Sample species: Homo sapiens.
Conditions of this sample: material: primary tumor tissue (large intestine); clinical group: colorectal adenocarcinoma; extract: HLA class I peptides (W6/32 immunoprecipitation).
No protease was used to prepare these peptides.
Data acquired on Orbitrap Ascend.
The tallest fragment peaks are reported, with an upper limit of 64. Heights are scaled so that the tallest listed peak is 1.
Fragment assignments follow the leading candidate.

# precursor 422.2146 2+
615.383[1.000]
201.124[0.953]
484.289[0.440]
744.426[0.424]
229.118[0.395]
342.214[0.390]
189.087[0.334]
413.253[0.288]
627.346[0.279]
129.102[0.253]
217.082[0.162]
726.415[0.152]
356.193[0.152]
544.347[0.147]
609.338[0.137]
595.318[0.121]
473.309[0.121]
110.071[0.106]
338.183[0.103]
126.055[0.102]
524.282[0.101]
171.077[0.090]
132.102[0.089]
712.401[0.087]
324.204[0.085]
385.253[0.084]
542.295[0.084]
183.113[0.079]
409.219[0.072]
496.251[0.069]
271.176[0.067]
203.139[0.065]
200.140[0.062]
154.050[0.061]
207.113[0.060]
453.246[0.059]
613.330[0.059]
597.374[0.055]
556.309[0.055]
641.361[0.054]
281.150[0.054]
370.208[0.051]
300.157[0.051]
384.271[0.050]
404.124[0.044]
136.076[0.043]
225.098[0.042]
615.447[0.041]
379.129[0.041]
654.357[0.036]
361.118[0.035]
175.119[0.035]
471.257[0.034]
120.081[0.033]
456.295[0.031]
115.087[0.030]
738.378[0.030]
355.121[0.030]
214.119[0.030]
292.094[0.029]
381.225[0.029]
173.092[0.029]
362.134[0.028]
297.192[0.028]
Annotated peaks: {"132.102": "y1", "356.193": "y3", "556.309": "y5", "627.346": "y6", "217.082": "b2", "201.124": "y2-H2O", "338.183": "y3-H2O", "609.338": "y6-H2O", "738.378": "y7-H2O", "189.087": "a2", "409.219": "int. ATVH", "110.071": "imm(H)"}
Proposed sequence: SEATVHSL
Conf.: 95%
Alternatives: none
Elemental formula: C35H58N10O14 | Monoisotopic mass: 842.4134 Da | Mass error: +1.5 ppm | Bond coverage: 4 of 7 | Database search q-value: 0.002 | From protein: Vimentin-type intermediate filament-associated coiled-coil protein (VMAC, Q2NL98) | Protein's organism: Homo sapiens | Order taken from the database: S1-E2, T4-V5, H6-S7